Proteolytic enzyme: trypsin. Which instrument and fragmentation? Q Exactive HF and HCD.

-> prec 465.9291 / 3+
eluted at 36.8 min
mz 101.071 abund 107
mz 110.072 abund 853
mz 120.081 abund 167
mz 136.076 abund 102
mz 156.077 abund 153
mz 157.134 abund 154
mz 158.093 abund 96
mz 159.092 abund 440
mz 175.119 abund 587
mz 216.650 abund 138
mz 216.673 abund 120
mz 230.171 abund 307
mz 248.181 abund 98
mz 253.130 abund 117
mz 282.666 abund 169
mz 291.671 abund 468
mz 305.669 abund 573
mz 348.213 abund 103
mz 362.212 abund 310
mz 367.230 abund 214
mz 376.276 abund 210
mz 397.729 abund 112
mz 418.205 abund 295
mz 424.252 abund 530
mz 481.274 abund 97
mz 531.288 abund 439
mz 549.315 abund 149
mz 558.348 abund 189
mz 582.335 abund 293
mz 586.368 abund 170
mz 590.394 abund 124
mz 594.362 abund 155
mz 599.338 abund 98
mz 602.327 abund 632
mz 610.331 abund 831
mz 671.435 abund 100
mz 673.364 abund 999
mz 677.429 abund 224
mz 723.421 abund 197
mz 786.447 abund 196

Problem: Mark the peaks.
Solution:
Imm-Q 101.071
Imm-H 110.072
y1-NH3 158.093
Imm-W 159.092
y1 175.119
intact tag 230.171
b3 2+ 305.669
b4 2+ 362.212
b1 367.230
b5 2+ 397.729
y3 418.205
b2 424.252
y4 531.288
a3 582.335
y5 602.327
b3 610.331
y6 673.364
b4 723.421
y7 786.447

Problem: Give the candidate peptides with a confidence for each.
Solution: (tmt)-HGWLAALQDR (confidence 0.99)

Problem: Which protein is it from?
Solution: Nurim (Nrm, Q6MG14), residues 48 to 57.

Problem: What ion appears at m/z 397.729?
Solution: It is b5 2+ at m/z 397.729: the first 5 residues (HGWLA), charge 2+.